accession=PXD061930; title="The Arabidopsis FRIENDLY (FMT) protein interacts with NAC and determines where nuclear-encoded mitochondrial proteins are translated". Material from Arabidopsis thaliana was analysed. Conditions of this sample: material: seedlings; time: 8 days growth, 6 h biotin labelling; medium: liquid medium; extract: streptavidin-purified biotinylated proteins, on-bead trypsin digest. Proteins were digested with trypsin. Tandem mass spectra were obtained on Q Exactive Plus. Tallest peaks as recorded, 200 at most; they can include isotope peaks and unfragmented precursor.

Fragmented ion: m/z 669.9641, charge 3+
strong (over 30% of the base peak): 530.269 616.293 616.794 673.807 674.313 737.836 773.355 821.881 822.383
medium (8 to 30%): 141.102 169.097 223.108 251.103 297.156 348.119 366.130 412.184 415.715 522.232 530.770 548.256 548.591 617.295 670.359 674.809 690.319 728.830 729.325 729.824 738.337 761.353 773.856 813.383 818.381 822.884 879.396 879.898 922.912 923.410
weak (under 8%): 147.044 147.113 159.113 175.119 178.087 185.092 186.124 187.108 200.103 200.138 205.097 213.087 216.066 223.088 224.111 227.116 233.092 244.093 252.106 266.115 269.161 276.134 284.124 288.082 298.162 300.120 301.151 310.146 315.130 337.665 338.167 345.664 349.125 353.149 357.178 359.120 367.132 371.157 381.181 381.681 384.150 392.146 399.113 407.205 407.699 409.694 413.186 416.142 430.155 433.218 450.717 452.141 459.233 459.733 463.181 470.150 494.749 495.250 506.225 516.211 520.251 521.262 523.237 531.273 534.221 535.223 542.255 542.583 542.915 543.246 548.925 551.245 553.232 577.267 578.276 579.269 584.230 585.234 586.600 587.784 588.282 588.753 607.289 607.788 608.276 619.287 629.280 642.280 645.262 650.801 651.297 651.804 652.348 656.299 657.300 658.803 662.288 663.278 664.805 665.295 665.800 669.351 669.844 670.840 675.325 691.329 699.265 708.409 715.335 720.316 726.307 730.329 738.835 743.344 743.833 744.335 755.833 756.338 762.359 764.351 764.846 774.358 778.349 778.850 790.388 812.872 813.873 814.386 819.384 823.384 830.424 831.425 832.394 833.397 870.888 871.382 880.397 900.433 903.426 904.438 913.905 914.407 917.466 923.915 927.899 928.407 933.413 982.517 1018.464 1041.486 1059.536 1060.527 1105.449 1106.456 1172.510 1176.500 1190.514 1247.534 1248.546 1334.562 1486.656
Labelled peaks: -
Assignment: unidentified